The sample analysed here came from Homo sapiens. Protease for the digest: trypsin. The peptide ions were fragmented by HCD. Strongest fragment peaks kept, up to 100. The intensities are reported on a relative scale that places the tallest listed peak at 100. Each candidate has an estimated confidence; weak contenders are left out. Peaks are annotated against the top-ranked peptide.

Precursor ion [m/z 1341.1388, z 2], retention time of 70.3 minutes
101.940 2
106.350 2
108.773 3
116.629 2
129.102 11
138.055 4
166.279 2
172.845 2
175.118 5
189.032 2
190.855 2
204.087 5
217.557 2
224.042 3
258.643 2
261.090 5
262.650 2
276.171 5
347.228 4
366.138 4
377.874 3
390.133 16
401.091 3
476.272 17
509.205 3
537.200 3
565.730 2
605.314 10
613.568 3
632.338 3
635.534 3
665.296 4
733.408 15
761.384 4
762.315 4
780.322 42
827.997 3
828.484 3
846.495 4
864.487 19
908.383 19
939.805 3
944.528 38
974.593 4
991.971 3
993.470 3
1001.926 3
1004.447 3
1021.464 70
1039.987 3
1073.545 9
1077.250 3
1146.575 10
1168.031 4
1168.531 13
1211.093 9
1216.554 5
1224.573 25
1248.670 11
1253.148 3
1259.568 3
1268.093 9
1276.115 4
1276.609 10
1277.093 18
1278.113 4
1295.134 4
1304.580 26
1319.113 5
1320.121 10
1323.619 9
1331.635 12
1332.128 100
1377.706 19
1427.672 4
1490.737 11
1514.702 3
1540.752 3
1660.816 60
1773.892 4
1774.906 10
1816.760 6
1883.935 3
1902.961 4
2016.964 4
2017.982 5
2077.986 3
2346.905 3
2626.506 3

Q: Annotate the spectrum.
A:
129.102,y1-18
261.090,b2
276.171,internal FK
347.228,y3
390.133,b3
476.272,y4
509.205,a4
537.200,b4
605.314,y5
665.296,b5
733.408,y6
762.315,b6-18
780.322,b6
828.484,y7-18
846.495,y7
908.383,b7
974.593,y8
993.470,a8
1004.447,b8-17
1021.464,b8
1146.575,y19^2
1168.031,b19^2
1211.093,y20^2
1224.573,b20^2
1248.670,y10
1259.568,b21-17^2
1268.093,b21^2
1304.580,b11
1332.128,p-18^2
1377.706,y11
1660.816,y14
1773.892,y15
1883.935,y16-18
2016.964,y17
2017.982,y17 isotope

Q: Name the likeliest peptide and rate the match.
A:
* MEEFKDQLPADEC[+57.0215]NKLKEEISK, 99%